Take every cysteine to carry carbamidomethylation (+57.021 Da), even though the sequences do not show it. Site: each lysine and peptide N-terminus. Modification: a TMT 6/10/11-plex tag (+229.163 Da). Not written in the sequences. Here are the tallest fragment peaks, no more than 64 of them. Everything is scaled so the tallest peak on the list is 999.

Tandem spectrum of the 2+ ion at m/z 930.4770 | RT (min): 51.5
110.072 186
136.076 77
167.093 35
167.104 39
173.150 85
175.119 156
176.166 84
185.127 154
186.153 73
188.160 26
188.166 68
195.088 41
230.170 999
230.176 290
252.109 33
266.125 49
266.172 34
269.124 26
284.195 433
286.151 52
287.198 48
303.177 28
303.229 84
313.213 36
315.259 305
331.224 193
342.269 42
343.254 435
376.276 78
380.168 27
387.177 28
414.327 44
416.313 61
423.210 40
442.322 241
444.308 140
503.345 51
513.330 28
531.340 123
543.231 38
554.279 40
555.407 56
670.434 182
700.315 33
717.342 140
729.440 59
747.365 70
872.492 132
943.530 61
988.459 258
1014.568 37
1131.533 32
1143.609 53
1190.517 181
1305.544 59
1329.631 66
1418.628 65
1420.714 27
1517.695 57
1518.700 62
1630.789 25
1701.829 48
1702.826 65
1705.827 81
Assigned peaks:
y1 +R	175.119
y2 +Q	303.177
y5 +GGH	554.279
y6 +Y	717.342
y9 +AAE	988.459
y11 +SD	1190.517
y12 +D	1305.544
y13 +L	1418.628
y14 +V	1517.695
b1 +I	343.254
b2 +V	442.322
b3 +L	555.407
b4 +D	670.434
b6 +SD	872.492
b7 +A	943.530
b8 +A	1014.568
b9 +E	1143.609
b12 +YGG	1420.714
y2-NH3	286.151
y3-NH3	423.210
y6-NH3	700.315
a1	315.259
a2	414.327
internal GH-CO	167.093
internal GH	195.088
internal GGH	252.109
internal HQ	266.125
internal GGHQ	380.168
immonium H	110.072
immonium Y	136.076
intact tag	230.170
y14 M+1	1518.700
Likeliest peptide: IVLDSDAAEYGGHQR [99%]
Precursor mass error: +1.0 ppm
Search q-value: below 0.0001
From protein: 1,4-alpha-glucan-branching enzyme (GBE1, Q04446)
Neutral mass: 1858.939 Da
Residues the ladder does not order: S5-D6

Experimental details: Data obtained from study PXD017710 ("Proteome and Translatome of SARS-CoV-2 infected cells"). Species sampled: Homo sapiens. Experimental condition: run type: fraction series; material: cells; fraction: 2. Proteins were cut into peptides with trypsin. Spectra were acquired by HCD fragmentation; the instrument was Q Exactive HF.